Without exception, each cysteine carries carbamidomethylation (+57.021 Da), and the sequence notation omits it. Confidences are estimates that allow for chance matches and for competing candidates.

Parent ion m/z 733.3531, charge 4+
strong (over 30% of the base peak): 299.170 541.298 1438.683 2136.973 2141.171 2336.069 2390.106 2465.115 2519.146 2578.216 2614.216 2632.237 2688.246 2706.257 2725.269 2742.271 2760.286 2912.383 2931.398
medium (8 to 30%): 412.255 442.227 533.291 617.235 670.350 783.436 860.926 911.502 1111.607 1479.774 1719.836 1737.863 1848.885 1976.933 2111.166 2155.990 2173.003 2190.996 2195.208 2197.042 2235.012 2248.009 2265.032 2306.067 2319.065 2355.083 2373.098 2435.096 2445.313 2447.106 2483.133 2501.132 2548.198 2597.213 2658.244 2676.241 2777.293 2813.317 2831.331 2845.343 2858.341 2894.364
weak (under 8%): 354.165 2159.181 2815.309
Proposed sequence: VAQLEAQCQEPCK(+162.05)DTVQIHDITGK [0.75]; else anything else [0.25]
Precursor neutral mass: 2929.383 Da
Fragment assignments: 299.170 -> b3, 412.255 -> b4, 442.227 -> int. AQLE, 533.291 -> y5, 541.298 -> b5, 670.350 -> y6, 783.436 -> y7, 911.502 -> y8, 1111.607 -> y10, 2173.003 -> y17-H2O, 2190.996 -> y17, 2319.065 -> y18, 2373.098 -> y19-NH3, 2390.106 -> y19, 2501.132 -> y20-H2O, 2519.146 -> y20, 2614.216 -> y21-H2O, 2632.237 -> y21, 2742.271 -> y22-H2O, 2760.286 -> y22, 2813.317 -> y23-H2O, 2831.331 -> y23

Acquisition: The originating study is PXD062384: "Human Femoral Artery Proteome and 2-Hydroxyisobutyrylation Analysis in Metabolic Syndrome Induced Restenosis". The specimen is from Homo sapiens. Proteins were subjected to digestion with trypsin. Measured on timsTOF Pro. Peaks come from MaxQuant's processed lists, in which most multiply charged fragments are given as 1+.